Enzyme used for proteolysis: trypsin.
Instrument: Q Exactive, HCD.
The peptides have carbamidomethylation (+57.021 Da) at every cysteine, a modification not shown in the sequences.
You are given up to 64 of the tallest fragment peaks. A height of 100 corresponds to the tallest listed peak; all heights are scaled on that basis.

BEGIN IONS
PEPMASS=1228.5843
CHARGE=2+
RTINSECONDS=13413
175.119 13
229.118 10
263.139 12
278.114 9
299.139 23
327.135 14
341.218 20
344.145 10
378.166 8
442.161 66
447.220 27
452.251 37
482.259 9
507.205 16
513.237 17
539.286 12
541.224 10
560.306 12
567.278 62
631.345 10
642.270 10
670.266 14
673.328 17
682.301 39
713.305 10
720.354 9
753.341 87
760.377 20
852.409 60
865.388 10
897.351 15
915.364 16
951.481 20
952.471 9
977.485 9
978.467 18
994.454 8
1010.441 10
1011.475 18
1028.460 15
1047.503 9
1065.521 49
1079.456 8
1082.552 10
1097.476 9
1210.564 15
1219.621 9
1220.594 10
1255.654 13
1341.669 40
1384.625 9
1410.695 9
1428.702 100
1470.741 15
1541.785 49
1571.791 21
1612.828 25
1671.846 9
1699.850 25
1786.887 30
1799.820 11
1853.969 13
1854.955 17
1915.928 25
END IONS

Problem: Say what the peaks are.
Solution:
452.251 → y4
567.278 → y5 +N[Deamidated]
682.301 → y6 +D
753.341 → y7 +A
852.409 → y8 +V
951.481 → y9 +V
1065.521 → y10 +N
1341.669 → y12 +LY
1428.702 → y13 +S
1541.785 → y14 +L
1612.828 → y15 +A
1699.850 → y16 +S
1786.887 → y17 +S
1915.928 → y18 +E
327.135 → b2 +YY
442.161 → b3 +D
541.224 → b4 +V
670.266 → b5 +E
915.364 → b8 +SSA
1028.460 → b9 +L
1047.503 → y10-H2O
1410.695 → y13-H2O
1010.441 → b9-H2O
1097.476 → b10-H2O
1210.564 → b11-H2O
299.139 → a2
513.237 → a4
229.118 → internal-VE
278.114 → internal-YN
344.145 → internal-DVE
378.166 → internal-YDV
507.205 → internal-YDVE

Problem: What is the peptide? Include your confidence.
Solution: YYDVESSALSLYNVVADN[Deamidated]GTFK
Probability: 99%
Runners-up: n/a

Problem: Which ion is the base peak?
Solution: mz=1428.702; ion=y13; description=the last 13 residues (SLYNVVADNGTFK), charge 1+

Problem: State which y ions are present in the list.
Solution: y4, y5, y6, y7, y8, y9, y10, y12, y13, y14, y15, y16, y17 and y18.

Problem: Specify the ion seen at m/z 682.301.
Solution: The annotation at m/z 682.301 is y6, which stands for the last 6 residues (DNGTFK), charge 1+.